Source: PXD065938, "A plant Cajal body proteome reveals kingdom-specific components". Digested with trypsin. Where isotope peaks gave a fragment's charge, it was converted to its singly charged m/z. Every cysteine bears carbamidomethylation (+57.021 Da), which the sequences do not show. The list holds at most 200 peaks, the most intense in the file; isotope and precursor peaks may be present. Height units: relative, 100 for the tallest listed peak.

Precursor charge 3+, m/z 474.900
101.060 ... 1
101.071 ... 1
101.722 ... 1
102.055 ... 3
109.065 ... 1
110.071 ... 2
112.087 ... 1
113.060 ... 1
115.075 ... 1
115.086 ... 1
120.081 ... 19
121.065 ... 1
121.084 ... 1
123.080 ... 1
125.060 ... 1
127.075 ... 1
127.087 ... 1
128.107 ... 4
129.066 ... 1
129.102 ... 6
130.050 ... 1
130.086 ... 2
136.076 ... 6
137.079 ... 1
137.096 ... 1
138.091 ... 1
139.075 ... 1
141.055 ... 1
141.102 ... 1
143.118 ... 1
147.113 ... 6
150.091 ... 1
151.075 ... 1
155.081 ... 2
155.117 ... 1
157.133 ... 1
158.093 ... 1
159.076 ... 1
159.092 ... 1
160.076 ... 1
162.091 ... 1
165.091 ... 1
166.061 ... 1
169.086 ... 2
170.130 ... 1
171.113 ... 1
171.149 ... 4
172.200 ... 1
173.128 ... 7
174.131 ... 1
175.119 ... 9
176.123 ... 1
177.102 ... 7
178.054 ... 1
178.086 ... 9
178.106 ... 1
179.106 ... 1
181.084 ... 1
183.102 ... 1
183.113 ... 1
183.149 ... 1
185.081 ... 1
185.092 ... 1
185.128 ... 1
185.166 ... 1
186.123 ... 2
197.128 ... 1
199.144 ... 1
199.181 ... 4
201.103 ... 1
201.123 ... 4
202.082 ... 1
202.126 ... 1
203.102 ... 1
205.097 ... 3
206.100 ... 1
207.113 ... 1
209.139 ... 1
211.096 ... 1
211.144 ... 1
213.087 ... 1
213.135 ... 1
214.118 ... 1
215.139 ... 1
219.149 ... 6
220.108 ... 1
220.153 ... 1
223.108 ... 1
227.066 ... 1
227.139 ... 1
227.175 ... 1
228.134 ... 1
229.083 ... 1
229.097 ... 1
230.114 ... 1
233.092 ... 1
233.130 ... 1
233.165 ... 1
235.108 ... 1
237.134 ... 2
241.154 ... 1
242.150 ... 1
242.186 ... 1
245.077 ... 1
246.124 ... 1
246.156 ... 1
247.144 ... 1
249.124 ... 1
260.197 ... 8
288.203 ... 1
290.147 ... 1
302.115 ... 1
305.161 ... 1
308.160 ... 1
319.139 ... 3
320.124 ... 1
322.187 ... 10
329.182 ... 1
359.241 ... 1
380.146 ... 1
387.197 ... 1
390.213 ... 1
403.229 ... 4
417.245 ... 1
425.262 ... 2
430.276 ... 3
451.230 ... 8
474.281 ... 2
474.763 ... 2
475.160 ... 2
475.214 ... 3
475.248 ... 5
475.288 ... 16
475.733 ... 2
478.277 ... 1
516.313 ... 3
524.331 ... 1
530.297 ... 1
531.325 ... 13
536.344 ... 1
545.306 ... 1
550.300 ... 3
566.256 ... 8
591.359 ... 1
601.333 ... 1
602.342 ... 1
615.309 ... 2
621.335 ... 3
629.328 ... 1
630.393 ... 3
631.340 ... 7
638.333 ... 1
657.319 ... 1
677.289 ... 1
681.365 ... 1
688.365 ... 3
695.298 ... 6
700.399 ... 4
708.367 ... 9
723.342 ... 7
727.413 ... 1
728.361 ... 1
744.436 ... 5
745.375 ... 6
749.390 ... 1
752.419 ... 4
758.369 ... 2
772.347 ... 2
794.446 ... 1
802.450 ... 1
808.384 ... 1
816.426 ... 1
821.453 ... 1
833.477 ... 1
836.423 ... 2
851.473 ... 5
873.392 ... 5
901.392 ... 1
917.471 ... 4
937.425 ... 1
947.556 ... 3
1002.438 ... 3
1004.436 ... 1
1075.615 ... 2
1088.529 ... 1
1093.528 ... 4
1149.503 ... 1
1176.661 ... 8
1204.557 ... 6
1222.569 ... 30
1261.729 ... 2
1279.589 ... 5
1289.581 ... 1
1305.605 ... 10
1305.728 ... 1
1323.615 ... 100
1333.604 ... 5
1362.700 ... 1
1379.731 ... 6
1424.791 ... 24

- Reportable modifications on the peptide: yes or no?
  No reportable modification.

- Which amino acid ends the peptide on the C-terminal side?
  Arginine (R).

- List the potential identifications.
  1. VTERELEDEFR	99%

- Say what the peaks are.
  102.055  imm E
112.087  imm R-NH3
120.081  imm F
121.084  imm F iso1
158.093  y(1)-NH3
173.128  a(2)
174.131  a(2) iso1
175.119  y(1)
176.123  y(1) iso1
183.113  b(2)-H2O
201.123  b(2)
202.126  b(2) iso1
227.066  int ED-H2O
245.077  int ED
305.161  y(2)-NH3
308.160  b(5)^2
322.187  y(2)
387.197  int TER
451.230  y(3)
566.256  y(4)
615.309  b(5)
677.289  y(5)-H2O
695.298  y(5)
808.384  y(6)
937.425  y(7)
1093.528  y(8)
1204.557  y(9)-H2O
1222.569  y(9)
1305.605  y(10)-H2O
1323.615  y(10)

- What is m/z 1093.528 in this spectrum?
  It is y(8) at m/z 1093.528: the last 8 residues (RELEDEFR), charge 1+.

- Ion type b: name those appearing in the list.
  b2 and b5.

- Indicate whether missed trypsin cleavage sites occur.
  No cut occurred after R4, so the count is 1.

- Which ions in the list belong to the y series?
  y1, y2, y3, y4, y5, y6, y7, y8, y9 and y10.